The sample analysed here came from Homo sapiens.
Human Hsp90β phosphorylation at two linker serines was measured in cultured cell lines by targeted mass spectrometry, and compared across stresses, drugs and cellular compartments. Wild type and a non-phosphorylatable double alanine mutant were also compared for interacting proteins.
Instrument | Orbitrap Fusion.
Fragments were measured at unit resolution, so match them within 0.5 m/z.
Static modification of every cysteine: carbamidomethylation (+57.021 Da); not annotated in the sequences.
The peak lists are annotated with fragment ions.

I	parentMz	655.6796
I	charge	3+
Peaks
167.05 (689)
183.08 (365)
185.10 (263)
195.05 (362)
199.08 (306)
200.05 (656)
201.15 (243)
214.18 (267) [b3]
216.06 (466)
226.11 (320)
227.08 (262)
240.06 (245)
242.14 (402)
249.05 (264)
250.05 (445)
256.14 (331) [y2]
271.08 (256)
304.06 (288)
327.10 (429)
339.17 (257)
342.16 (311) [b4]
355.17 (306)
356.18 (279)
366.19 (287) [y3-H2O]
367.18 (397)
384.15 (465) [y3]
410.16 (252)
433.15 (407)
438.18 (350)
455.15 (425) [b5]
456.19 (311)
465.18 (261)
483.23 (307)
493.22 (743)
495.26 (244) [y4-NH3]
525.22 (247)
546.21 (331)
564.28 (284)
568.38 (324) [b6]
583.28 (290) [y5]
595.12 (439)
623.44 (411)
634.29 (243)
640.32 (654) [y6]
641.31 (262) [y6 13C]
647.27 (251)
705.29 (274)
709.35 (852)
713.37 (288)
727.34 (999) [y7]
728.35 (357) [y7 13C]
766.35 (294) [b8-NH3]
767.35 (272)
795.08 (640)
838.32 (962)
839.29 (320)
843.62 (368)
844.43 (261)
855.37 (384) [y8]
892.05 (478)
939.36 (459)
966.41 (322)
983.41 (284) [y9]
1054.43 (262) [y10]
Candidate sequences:
1) AAAQLLQSQAQQSGAQQTK[Label:13C(6)15N(2)] (99%)
PTMs: a heavy SILAC label on K19 | Formula: C74[13C]6H137N25[15N]2O30 | Precursor mass error: +0.2 ppm | Matched intensity: 27% | From protein: Septin-11 (SEPTIN11, Q9NVA2) | Location: 400-418 | Protein's organism: Homo sapiens | Observed mass: 1964.017 Da | Stretches of unproven order: Q7-Q9, A15-Q16, T18-K19